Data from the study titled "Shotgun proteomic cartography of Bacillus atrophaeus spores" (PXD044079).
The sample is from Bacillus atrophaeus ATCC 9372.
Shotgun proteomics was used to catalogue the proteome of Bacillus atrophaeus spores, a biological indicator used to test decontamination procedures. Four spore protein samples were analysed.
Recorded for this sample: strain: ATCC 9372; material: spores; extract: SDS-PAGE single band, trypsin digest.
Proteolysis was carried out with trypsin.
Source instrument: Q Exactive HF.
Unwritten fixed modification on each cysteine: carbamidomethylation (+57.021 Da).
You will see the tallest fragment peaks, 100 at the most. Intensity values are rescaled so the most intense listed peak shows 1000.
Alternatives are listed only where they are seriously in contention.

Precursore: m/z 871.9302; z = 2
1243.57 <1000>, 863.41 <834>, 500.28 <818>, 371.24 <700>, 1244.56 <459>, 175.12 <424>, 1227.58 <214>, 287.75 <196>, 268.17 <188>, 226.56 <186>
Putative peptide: NQENMEIRLDEPVR (60%)
Precursor neutral mass: 1741.846 Da
Peak annotations: b10 at 1243.57, precursor-17^2 at 863.41, y4 at 500.28, y3 at 371.24, y1 at 175.12